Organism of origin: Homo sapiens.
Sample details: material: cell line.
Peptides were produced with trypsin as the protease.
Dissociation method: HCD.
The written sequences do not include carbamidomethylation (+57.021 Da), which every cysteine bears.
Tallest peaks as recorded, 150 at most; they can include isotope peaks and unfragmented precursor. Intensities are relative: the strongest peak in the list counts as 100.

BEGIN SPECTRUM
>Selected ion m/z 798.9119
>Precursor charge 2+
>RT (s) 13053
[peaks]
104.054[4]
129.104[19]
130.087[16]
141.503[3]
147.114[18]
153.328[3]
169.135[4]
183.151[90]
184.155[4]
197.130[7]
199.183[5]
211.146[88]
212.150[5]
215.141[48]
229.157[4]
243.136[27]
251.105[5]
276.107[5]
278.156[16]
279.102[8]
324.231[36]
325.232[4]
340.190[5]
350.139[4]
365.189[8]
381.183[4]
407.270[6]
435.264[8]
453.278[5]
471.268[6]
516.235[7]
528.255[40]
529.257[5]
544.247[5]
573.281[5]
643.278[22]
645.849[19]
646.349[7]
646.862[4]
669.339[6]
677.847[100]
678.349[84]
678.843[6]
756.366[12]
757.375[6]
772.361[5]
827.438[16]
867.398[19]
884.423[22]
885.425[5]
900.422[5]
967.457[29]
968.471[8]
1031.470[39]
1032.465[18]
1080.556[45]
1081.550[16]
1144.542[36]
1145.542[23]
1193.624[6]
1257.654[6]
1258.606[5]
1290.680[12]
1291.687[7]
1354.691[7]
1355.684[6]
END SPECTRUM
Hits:
* LEPLLM(+15.99)QLDYSMK (very strong, 99%)
PTMs: oxidation on M6
Monoisotopic mass: 1595.7939 Da
Precursor error: +9.6 ppm
Source protein: Reticulophagy regulator 2 (RETREG2, Q8NC44)
Observed mass: 1595.809 Da
Interpreted peaks:
  104.054 M immonium
  129.104 y1-H2O
  130.087 y1-NH3
  147.114 y1
  183.151 int PL-CO
  184.155 int PL-CO isotope
  211.146 int PL
  212.150 int PL isotope
  215.141 a2
  243.136 b2
  251.105 int YS
  278.156 y2
  279.102 int DY
  324.231 int PLL
  325.232 int PLL isotope
  340.190 b3
  365.189 y3
  435.264 b4-H2O
  453.278 b4
  471.268 int PLLM(+15.99)
  516.235 y8++
  528.255 y4
  529.257 y4 isotope
  643.278 y5
  645.849 y11-CH4SO++
  646.349 y11-CH4SO++ isotope
  669.339 y11-NH3++
  677.847 y11++
  678.349 y11++ isotope
  756.366 y6
  757.375 y6 isotope
  867.398 y7-NH3
  884.423 y7
  885.425 y7 isotope
  1031.470 y8
  1032.465 y8 isotope
  1080.556 y9-CH4SO
  1081.550 y9-CH4SO isotope
  1144.542 y9
  1145.542 y9 isotope
  1290.680 y11-CH4SO
  1291.687 y11-CH4SO isotope
  1354.691 y11
  1355.684 y11 isotope